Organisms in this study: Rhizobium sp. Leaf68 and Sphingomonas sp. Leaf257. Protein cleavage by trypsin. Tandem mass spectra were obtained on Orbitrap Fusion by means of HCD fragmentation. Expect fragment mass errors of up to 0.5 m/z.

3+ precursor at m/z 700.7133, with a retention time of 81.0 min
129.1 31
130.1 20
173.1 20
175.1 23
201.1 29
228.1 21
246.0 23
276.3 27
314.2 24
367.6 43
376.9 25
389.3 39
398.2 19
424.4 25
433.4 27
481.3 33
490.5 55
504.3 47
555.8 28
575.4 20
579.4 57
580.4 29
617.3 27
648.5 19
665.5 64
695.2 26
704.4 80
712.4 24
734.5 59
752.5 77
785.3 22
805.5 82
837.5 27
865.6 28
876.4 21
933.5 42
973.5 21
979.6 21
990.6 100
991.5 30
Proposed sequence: QRLPGLSINMGGATSIDITR (prob. 99%)
Elemental formula: C88H154N28O29S
Monoisotopic mass: 2099.1157 Da
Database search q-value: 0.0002
Neutral mass: 2099.118 Da
Interpreted peaks: 175.1 = y1, 276.3 = y2, 376.9 = b7++, 389.3 = y3, 398.2 = b3, 433.4 = b8++, 490.5 = b9++, 504.3 = y4, 555.8 = b10++, 575.4 = b11-H2O++, 617.3 = y5, 648.5 = b13++, 665.5 = b6, 704.4 = y6, 734.5 = b7-H2O, 752.5 = b7, 805.5 = y7, 837.5 = a8, 865.6 = b8, 876.4 = y8, 933.5 = y9, 973.5 = y10-NH3, 979.6 = b9, 990.6 = y10, 991.5 = y10 iso1